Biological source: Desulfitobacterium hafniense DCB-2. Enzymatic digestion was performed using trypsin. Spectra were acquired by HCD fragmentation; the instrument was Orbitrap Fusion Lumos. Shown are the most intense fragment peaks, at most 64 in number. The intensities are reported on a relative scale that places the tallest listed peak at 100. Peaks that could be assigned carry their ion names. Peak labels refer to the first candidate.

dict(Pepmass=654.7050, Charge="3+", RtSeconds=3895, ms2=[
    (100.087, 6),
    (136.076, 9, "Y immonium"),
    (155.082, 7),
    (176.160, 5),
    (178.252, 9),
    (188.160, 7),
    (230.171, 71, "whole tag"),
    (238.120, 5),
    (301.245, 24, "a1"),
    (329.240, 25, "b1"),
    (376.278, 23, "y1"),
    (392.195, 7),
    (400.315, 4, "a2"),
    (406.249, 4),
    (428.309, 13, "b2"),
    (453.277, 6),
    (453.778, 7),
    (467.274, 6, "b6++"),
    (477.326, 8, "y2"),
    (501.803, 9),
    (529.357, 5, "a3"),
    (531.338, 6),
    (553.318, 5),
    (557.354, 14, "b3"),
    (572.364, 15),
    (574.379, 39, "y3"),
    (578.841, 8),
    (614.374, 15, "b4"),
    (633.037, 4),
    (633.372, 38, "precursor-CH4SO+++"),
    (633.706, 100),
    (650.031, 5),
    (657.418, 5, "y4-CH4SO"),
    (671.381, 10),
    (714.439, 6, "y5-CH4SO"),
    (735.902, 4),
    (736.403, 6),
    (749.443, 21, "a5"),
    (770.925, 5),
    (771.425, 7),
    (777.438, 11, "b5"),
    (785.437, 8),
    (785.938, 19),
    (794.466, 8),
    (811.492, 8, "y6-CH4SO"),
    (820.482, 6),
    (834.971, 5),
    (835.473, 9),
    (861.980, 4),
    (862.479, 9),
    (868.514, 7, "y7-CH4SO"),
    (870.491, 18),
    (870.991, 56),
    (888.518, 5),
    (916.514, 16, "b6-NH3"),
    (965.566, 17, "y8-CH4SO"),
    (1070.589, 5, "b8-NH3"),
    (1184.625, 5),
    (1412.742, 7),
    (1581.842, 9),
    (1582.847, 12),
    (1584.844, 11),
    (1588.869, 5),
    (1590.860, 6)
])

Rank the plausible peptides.
- [+229.1629]-VVEGYRPGPGM[+15.9949]PTK[+229.1629] (99%)

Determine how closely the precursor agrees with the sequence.
Expected m/z 654.7009; deviation +6.2 ppm.

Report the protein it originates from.
Transposase IS4 family protein (Dhaf_0236, B8G0N5), residues 19 to 32.

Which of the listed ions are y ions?
y1, y2 and y3.